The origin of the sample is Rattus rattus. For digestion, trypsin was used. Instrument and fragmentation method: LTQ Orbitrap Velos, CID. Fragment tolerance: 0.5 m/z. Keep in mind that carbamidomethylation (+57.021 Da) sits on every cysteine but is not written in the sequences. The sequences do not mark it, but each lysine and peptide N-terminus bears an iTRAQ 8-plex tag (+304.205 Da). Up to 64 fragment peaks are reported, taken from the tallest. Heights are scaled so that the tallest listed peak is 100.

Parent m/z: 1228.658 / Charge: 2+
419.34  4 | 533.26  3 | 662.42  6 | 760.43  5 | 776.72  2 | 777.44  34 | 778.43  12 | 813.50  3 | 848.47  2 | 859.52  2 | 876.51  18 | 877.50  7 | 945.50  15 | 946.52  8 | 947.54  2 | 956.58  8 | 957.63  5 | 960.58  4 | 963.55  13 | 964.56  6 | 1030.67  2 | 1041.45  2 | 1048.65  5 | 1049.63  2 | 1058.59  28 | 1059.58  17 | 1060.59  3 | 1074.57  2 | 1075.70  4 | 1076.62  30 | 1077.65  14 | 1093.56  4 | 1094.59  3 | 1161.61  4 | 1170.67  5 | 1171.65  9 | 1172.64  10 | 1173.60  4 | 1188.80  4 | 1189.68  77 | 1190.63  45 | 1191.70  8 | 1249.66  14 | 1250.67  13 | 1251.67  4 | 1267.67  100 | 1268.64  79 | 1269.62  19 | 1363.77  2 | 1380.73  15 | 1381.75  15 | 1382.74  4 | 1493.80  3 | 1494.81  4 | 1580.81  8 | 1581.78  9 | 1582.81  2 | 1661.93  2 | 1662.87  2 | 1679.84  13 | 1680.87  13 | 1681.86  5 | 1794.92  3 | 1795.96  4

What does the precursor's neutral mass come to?
The expression (m/z − 1.00728) × 2 evaluates to 2455.301 Da.

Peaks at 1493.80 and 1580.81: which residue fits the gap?
With a residue mass of 87.03, serine (S) matches the gap of 87.01.

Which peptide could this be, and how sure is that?
1. NNEDVSIIPPLFTVSVDHR, probability 99%

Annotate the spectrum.
419.34: b1
533.26: b2
662.42: b3
760.43: b4-NH3
777.44: b4
778.43: b4 M+1
813.50: y7
848.47: a5
859.52: b5-NH3
876.51: b5
877.50: b5 M+1
945.50: b6-H2O
960.58: y8
963.55: b6
964.56: b6 M+1
1048.65: a7
1058.59: b7-H2O
1076.62: b7
1077.65: b7 M+1
1161.61: a8
1170.67: y10
1171.65: b8-H2O
1172.64: b8-NH3
1173.60: b8-NH3 M+1
1189.68: b8
1190.63: b8 M+1
1249.66: y11-H2O
1267.67: y11
1268.64: y11 M+1
1363.77: y12-NH3
1380.73: y12
1381.75: y12 M+1
1493.80: y13
1494.81: y13 M+1
1580.81: y14
1581.78: y14 M+1
1661.93: y15-H2O
1679.84: y15
1680.87: y15 M+1
1794.92: y16
1795.96: y16 M+1

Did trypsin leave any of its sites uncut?
Zero.